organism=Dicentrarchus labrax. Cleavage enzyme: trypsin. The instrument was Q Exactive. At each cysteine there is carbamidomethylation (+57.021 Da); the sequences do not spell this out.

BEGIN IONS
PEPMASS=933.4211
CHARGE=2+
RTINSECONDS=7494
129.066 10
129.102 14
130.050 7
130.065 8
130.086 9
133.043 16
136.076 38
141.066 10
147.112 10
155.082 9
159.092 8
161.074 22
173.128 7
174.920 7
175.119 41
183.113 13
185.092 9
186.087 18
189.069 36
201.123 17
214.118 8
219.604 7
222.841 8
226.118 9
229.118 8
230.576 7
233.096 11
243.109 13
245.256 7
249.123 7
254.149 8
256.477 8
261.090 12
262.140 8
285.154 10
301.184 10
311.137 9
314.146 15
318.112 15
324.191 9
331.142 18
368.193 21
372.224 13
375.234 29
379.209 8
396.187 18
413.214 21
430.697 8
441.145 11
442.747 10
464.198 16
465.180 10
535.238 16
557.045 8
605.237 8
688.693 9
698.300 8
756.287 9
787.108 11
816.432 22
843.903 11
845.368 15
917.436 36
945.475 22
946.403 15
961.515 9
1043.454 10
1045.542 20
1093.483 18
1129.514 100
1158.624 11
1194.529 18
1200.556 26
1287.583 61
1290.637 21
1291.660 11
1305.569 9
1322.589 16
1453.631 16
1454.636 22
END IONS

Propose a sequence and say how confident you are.
AGANVMQTFTFYASDDK
Chance of being right: 0.99

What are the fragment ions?
b2 at 129.07; y1-H2O at 129.10; y1-NH3 at 130.09; imm. Y at 136.08; y1 at 147.11; int. GAN at 243.11; y2 at 262.14; int. ANV at 285.15; b4 at 314.15; b5-NH3 at 396.19; b5 at 413.21; y4 at 464.20; y5 at 535.24; y6 at 698.30; y7 at 845.37; y9 at 1093.48; y10 at 1194.53; y11-NH3 at 1305.57; y11 at 1322.59; y12 at 1453.63; y12 M+1 at 1454.64

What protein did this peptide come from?
Hcy-binding domain-containing protein (A0A8C4IDY6), residues 61 to 77 (shared; other genes: 6).

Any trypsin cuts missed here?
The peptide contains none.

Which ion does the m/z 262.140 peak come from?
The peak at m/z 262.140 comes from y2, that is, the last 2 residues (DK), charge 1+.